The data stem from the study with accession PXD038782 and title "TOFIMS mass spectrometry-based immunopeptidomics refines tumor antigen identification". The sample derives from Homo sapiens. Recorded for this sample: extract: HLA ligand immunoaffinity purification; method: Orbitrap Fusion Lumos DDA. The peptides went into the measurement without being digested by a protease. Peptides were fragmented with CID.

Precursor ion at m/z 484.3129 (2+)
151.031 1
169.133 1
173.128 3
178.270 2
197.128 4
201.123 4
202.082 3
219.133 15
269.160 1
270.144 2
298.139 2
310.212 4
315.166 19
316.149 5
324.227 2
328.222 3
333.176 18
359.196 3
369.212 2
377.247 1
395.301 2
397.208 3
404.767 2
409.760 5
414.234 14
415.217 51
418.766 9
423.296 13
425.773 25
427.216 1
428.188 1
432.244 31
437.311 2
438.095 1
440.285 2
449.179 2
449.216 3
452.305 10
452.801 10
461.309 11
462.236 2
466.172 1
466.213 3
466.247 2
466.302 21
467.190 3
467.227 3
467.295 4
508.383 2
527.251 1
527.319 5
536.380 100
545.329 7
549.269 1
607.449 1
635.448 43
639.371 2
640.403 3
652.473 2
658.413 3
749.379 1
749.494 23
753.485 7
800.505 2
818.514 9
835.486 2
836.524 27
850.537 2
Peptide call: VPLIIVNSI (almost certain, 99%)
Modifications: none
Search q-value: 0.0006
Source protein: Immediate early response 3-interacting protein 1 (IER3IP1, Q9Y5U9)
Position in protein: 65-73
Residues the ladder does not order: V1-P2
Marked peaks: a(2) = 169.133, b(2) = 197.128, y(2)-H2O = 201.123, int(NS) = 202.082, y(2) = 219.133, b(3) = 310.212, y(3)-H2O = 315.166, y(3)-NH3 = 316.149, int(PLI) = 324.227, y(3) = 333.176, a(4) = 395.301, y(4)-H2O = 414.234, y(4)-NH3 = 415.217, b(4) = 423.296, y(4) = 432.244, int(PLII) = 437.311, int(IIVN) = 440.285, a(5) = 508.383, y(5)-H2O = 527.319, b(5) = 536.380, y(5) = 545.329, a(6) = 607.449, b(6) = 635.448, y(6)-H2O = 640.403, y(6) = 658.413, b(7) = 749.494, y(7)-H2O = 753.485, b(8)-H2O = 818.514, b(8) = 836.524, y(8)-H2O = 850.537